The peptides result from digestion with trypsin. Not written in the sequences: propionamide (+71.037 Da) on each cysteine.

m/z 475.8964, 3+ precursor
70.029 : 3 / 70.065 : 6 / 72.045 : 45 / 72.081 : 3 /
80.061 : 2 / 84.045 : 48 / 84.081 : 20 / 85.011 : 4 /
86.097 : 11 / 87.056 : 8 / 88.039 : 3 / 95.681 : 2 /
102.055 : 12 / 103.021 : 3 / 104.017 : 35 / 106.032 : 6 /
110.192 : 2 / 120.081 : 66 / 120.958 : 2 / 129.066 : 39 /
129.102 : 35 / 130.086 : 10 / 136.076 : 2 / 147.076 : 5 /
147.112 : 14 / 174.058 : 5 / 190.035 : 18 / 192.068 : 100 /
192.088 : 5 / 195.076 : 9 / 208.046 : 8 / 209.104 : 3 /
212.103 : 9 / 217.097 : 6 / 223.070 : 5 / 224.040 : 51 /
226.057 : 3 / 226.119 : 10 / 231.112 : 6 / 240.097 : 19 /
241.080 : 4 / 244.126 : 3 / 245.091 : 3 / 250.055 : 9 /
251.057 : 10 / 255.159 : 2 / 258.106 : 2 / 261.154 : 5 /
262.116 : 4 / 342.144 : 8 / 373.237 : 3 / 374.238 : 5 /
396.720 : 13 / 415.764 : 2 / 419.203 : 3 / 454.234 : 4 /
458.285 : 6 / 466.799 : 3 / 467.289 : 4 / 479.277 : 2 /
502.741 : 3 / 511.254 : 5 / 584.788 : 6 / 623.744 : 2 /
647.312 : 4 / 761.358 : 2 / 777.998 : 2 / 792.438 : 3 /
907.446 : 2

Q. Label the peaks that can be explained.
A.
y1+	147.112
y2+	261.154
y3+	374.238
y6+	792.438
y6++	396.720
y7++	454.234
y8++	511.254
y9++	584.788
b2+	258.106
y1-H2O+	129.102
y1-NH3+	130.086
y2-NH3+	244.126
y8-NH3++	502.741
b2-H2O+	240.097
b2-NH3+	241.080
a1+	102.055
int. DFR	419.203
Imm-E-H2O	84.045
Imm-K-NH3	84.081
Imm-L/I	86.097
Imm-N	87.056
Imm-D	88.039
Imm-F	120.081

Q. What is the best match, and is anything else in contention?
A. {"EQFNDFRDLNK": "almost certain"}

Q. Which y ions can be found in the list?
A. y1, y2, y3, y6, y7, y8 and y9.